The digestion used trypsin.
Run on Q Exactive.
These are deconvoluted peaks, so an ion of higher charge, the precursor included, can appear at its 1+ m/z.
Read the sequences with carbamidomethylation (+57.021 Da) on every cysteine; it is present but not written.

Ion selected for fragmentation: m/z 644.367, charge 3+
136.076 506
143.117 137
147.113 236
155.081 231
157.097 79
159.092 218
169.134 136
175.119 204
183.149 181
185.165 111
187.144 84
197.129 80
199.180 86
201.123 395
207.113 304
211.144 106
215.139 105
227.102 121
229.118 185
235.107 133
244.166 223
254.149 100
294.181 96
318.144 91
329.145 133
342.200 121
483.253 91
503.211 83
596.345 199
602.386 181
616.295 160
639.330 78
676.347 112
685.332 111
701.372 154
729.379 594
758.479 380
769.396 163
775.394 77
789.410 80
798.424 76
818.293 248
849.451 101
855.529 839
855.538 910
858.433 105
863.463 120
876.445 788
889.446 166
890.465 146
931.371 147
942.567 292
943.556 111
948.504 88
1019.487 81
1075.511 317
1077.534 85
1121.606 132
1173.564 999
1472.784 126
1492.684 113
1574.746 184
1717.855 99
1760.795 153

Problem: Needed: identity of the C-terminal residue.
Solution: K, that is, lysine.

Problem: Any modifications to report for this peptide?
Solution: No modifications to list.

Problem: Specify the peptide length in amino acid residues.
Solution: The peptide has 18 residues.

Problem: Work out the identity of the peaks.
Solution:
* 855.529 = y8
* 876.445 = b8
* 729.379 = b7
* 758.479 = y7
* 942.567 = y9
* 147.113 = y1
* 596.345 = internal PGVTQL
* 602.386 = y5
* 616.295 = b6
* 342.200 = internal DLL
* 858.433 = b8-H2O
* 254.149 = internal PGV
* 483.253 = internal PGVTQ
* 187.144 = y3^2
* 503.211 = b5

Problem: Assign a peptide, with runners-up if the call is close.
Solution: DGSKDLLFLSPGVTQLIK (confidence 99%)

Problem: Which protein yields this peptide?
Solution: Ubiquitin-like protease family profile domain-containing protein (NEMVEDRAFT_v1g238848, A7RK02), residues 51 to 68.

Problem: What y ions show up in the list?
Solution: y1, y3, y5, y7, y8 and y9.